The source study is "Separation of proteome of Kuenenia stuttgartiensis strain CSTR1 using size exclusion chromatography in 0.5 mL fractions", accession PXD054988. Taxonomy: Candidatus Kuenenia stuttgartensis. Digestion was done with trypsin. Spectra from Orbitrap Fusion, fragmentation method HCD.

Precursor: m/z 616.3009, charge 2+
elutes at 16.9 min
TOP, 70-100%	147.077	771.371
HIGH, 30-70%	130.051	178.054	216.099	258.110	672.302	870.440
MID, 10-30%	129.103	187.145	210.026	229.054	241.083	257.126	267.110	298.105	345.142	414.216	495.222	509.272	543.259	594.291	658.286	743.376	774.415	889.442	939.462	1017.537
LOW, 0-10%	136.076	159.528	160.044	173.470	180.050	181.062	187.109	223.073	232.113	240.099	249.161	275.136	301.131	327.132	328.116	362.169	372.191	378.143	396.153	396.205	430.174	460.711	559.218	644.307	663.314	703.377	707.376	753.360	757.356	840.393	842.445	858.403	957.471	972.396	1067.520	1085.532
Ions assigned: y1-NH3 = 130.051, immonium Y = 136.076, y1 = 147.077, int. VS = 187.109, int. SQ = 216.099, a2 = 249.161, y2-H2O = 257.126, y2-NH3 = 258.110, int. HE = 267.110, y2 = 275.136, int. YH = 301.131, y3-NH3 = 345.142, y3 = 362.169, int. HEE-H2O = 378.143, int. HEE = 396.153, b3-H2O = 396.205, b3 = 414.216, int. YHE = 430.174, int. HEEV = 495.222, b4 = 543.259, int. YHEE = 559.218, a5 = 644.307, b5 = 672.302, a6 = 743.376, b6-H2O = 753.360, b6 = 771.371, a7 = 842.445, b7 = 870.440, b8-H2O = 939.462, b8 = 957.471, b9-H2O = 1067.520, b9 = 1085.532
Suggested sequence: LYHEEVVSQQ
Confidence: 99%
Intensity explained: 66% | From protein: Uncharacterized protein (acrA_1, Q1Q0Q1) | Residues: 127-136 | Taxon: Kuenenia stuttgartiensis | Measured neutral mass: 1230.587 Da | Specificity: one end was not made by the enzyme